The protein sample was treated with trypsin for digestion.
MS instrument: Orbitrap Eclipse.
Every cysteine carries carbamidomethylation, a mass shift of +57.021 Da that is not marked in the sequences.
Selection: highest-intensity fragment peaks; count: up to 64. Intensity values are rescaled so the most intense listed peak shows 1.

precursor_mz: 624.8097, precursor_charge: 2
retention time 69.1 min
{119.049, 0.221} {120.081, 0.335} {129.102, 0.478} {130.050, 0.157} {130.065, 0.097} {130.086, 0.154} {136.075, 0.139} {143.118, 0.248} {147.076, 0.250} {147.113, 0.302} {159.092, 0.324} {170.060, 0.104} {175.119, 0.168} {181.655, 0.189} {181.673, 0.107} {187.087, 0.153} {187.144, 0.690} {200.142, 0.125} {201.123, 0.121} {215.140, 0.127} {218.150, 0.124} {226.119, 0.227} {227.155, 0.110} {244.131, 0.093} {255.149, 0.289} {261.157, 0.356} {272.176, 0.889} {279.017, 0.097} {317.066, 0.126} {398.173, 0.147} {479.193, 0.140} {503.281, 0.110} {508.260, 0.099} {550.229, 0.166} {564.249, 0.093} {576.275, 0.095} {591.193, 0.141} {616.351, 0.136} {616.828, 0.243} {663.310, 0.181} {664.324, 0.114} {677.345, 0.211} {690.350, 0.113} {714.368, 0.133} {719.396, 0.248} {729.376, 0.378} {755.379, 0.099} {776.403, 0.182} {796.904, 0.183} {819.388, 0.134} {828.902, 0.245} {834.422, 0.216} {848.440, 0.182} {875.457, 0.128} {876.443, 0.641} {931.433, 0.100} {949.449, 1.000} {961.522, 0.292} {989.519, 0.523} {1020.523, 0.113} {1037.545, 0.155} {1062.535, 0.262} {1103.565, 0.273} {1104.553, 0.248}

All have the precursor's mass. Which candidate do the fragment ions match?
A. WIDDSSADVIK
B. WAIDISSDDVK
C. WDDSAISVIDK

The answer is A, WIDDSSADVIK.

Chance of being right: 99%
Peak annotations:
m/z 129.102: y1-H2O
m/z 130.086: y1-NH3
m/z 147.113: y1
m/z 159.092: W immonium
m/z 272.176: a2
m/z 719.396: y7
m/z 834.422: y8
m/z 931.433: y9-H2O
m/z 949.449: y9
m/z 1062.535: y10
Probable co-eluting peptide: RLQEMAFLNK/2 at m/z 625.34, with y2 261.157, b6 729.376, b7 876.443, b8 989.519, b9 1103.565